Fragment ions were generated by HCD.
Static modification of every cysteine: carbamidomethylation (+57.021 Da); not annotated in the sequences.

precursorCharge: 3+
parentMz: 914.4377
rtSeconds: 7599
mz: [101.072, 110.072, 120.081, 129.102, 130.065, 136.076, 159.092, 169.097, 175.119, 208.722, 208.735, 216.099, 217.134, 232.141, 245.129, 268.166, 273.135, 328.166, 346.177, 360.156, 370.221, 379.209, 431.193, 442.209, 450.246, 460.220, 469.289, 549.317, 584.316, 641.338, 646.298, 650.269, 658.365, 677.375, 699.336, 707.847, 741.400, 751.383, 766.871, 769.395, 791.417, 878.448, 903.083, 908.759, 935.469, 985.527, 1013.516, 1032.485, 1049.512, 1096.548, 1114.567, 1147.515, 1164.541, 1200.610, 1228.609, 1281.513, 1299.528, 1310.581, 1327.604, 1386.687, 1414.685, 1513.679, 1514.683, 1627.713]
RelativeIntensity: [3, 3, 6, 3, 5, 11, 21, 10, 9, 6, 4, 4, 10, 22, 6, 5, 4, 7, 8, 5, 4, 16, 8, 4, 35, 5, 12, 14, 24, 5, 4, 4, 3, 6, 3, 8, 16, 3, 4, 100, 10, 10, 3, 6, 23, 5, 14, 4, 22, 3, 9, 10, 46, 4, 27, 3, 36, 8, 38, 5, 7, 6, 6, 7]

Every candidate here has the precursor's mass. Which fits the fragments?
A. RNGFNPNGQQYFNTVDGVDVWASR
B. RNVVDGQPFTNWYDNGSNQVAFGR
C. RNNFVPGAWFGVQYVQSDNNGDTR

B, i.e. RNVVDGQPFTNWYDNGSNQVAFGR.

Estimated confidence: 99%
Labelled peaks:
ion	m/z
immonium Q	101.072
immonium F	120.081
immonium Y	136.076
immonium W	159.092
y1	175.119
TN internal	216.099
PF-CO internal	217.134
y2	232.141
PF internal	245.129
PFT-H2O internal	328.166
PFT internal	346.177
b3	370.221
y3	379.209
y4	450.246
PFTN internal	460.220
b4	469.289
y5	549.317
b5	584.316
b6	641.338
PFTNW internal	646.298
y6	677.375
b12-NH3++	699.336
b12++	707.847
a7	741.400
b7-H2O	751.383
b7	769.395
y7	791.417
y8	878.448
parent-NH3+++	908.759
y9	935.469
a9	985.527
b9	1013.516
y10-NH3	1032.485
y10	1049.512
b10-H2O	1096.548
b10	1114.567
y11-NH3	1147.515
y11	1164.541
a11	1200.610
b11	1228.609
y12-NH3	1310.581
y12	1327.604
a12	1386.687
b12	1414.685
y13	1513.679
y13 M+1	1514.683
y14	1627.713